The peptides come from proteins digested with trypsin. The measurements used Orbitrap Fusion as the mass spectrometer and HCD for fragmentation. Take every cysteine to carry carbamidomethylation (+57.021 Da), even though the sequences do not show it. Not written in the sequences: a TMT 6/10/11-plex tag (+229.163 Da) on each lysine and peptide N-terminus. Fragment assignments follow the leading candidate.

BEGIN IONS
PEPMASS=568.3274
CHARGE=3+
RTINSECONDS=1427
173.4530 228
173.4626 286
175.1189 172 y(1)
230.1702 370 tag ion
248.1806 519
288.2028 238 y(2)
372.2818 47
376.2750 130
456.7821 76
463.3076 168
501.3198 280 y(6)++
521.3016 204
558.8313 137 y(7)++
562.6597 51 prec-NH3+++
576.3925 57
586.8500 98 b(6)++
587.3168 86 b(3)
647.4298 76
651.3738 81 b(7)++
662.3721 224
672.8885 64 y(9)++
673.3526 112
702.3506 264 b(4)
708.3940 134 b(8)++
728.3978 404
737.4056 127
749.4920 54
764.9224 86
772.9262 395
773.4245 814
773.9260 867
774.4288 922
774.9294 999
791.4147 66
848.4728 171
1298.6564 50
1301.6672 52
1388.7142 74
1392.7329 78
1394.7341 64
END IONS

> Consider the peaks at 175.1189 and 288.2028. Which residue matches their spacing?
The gap amounts to 113.0839; the matching residue is leucine or isoleucine (L/I) at residue mass 113.0841.

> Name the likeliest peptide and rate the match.
ELDDLKENLR
P(correct): 0.90

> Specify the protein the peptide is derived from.
Basal body-orientation factor 1 (BBOF1, Q8ND07), residues 162 to 171.

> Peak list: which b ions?
b3, b4, b6, b7 and b8.

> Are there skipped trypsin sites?
Missed after K6; count 1.

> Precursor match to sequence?
Calc. m/z 568.3295, error -3.7 ppm.